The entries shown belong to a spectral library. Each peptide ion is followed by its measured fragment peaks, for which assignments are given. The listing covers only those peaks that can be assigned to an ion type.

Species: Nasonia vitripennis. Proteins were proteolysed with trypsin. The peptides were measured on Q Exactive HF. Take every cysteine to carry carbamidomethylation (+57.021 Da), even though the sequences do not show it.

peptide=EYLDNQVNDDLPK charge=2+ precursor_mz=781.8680
[129.102,53] "y1-H2O" / [130.087,14] "y1-NH3" / [136.076,47] "Imm-Y"
[147.113,28] "y1" / [183.148,15] "int(LP-CO)" / [201.122,10] "int(LD-CO)"
[211.144,8] "int(LP)" / [226.154,18] "y2-H2O" / [228.135,4] "int(QV)"
[229.118,12] "int(LD)" / [230.076,5] "int(DN)" / [243.107,12] "int(NQ)"
[244.165,100] "y2" / [265.118,80] "a2" / [275.102,14] "b2-H2O"
[293.113,51] "b2" / [343.160,9] "int(LDN)" / [345.104,5] "int(NDD)"
[357.251,21] "y3" / [388.183,10] "b3-H2O" / [457.205,8] "int(DNQV)"
[472.276,15] "y4" / [503.210,8] "b4-H2O" / [587.299,14] "y5"
[701.345,54] "y6" / [745.320,12] "b6-H2O" / [746.305,9] "b6-NH3"
[800.417,43] "y7" / [844.381,4] "b7-H2O" / [911.439,13] "y8-NH3"
[928.477,15] "y8" / [1042.516,24] "y9" / [1140.510,9] "y10-NH3"
[1157.542,44] "y10" / [1270.621,20] "y11"
Est. probability: 99%

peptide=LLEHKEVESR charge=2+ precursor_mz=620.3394
[86.097,25] "Imm-L/I" / [110.072,34] "Imm-H" / [175.118,14] "y1"
[199.180,36] "a2" / [227.175,28] "b2" / [249.097,10] "int(EH-H2O)"
[262.151,67] "y2" / [266.160,12] "int(HK)" / [267.108,18] "int(EH)"
[391.192,4] "y3" / [442.732,100] "y7^2" / [465.280,16] "a4"
[490.259,18] "y4" / [493.272,19] "b4" / [498.249,36] "y8-H2O^2"
[507.255,30] "y8^2" / [563.795,29] "y9^2" / [601.290,20] "y5-H2O"
[611.329,6] "parent-H2O^2" / [611.827,16] "parent-NH3^2" / [747.399,66] "y6"
[884.455,35] "y7" / [978.532,17] "b8" / [1013.502,31] "y8"
Est. probability: 99%

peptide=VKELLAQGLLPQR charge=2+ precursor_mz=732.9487
[101.071,9] "Imm-Q" / [102.055,6] "Imm-E" / [143.118,9] "int(GL-CO)"
[171.112,8] "int(GL)" / [175.119,31] "y1" / [199.180,10] "int(LL-CO)"
[200.103,10] "int(AQ)" / [215.139,5] "int(EL-CO)" / [226.119,5] "int(PQ)"
[227.174,6] "int(LL)" / [228.170,29] "b2" / [240.134,6] "int(KE-H2O)"
[243.133,9] "int(EL)" / [258.143,5] "int(KE)" / [339.204,8] "b3-H2O"
[356.217,7] "int(ELL)" / [357.213,25] "b3" / [371.227,5] "int(KEL)"
[383.204,9] "y3-NH3" / [400.229,79] "y3" / [470.299,13] "b4"
[513.314,25] "y4" / [583.383,14] "b5" / [626.405,8] "y5"
[654.418,13] "b6" / [683.418,72] "y6" / [724.441,3] "parent-NH3^2"
[782.473,7] "b7" / [794.450,6] "y7-NH3" / [811.478,48] "y7"
[882.514,100] "y8" / [952.583,7] "b9" / [995.600,56] "y9"
[1065.673,15] "b10" / [1108.682,33] "y10" / [1237.723,58] "y11"
Est. probability: 99%